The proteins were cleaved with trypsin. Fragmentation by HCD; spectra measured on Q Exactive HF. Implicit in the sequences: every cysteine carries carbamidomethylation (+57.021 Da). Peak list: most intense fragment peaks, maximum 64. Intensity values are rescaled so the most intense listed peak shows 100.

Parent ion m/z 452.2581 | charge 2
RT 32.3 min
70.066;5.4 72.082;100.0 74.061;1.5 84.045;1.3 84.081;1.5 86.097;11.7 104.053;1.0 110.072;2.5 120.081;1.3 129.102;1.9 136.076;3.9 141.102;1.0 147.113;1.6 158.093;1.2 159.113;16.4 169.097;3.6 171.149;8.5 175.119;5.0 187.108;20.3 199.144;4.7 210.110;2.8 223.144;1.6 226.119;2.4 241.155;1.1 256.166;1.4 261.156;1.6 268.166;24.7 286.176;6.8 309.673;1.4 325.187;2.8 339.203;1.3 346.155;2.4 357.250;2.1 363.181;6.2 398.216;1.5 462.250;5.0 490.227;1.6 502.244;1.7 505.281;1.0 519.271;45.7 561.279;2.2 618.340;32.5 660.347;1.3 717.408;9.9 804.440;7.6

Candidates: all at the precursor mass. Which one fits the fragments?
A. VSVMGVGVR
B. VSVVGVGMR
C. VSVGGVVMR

The answer is B.

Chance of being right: 99%
Matched peaks:
  72.08 V immonium
  104.05 M immonium
  158.09 y1-NH3
  159.11 a2
  169.10 b2-H2O
  171.15 internal VV-CO
  175.12 y1
  187.11 b2
  199.14 internal VV
  256.17 internal VVG
  268.17 b3-H2O
  286.18 b3
  309.67 y6^2+
  346.16 y3-NH3
  363.18 y3
  462.25 y4
  502.24 y5-NH3
  519.27 y5
  618.34 y6
  717.41 y7
  804.44 y8